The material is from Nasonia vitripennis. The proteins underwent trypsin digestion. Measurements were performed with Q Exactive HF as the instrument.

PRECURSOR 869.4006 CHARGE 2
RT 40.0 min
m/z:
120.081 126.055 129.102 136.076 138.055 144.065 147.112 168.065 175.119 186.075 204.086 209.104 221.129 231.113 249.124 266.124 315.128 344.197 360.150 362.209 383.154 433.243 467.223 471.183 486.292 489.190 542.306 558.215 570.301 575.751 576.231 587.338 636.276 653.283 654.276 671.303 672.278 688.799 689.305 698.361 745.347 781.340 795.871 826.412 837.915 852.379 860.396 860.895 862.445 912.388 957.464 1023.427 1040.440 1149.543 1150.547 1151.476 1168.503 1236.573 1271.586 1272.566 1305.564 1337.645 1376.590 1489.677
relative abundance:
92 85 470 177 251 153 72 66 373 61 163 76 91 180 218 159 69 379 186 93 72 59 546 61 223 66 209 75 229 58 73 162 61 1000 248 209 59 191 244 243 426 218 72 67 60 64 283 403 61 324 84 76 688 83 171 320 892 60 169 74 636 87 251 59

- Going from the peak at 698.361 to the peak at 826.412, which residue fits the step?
  The gap comes to 128.051. The residue that fits is glutamine (Q), residue mass 128.059.

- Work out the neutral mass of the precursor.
  (m/z − 1.00728) × 2 = 1736.787 Da.

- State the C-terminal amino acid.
  Arginine (R)

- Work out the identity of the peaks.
  m/z 120.081: imm F
m/z 136.076: imm Y
m/z 175.119: y1
m/z 209.104: internal AH
m/z 221.129: a2
m/z 231.113: b2-18
m/z 249.124: b2
m/z 266.124: internal HQ
m/z 315.128: internal QAD
m/z 344.197: b3-18
m/z 362.209: b3
m/z 433.243: b4
m/z 467.223: y3
m/z 542.306: a5
m/z 570.301: b5
m/z 575.751: y9-18^2
m/z 576.231: y9-17^2
m/z 653.283: y5
m/z 688.799: y11^2
m/z 689.305: y11^2+i
m/z 698.361: b6
m/z 745.347: y12^2
m/z 781.340: y6
m/z 795.871: y13^2
m/z 826.412: b7
m/z 860.396: precursor-18^2
m/z 860.895: precursor-17^2
m/z 912.388: y7
m/z 957.464: b8
m/z 1023.427: y8-17
m/z 1040.440: y8
m/z 1151.476: y9-17
m/z 1168.503: y9
m/z 1271.586: b11
m/z 1305.564: y10
m/z 1376.590: y11
m/z 1489.677: y12

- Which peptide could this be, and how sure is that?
  FTLAHQQMQADYER (0.99)

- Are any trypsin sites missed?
  Missed cleavages: none.

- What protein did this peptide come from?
  Kinesin-like protein (A0A7M7TDY1), residues 768 to 781 (not unique: other genes encoding it, 8).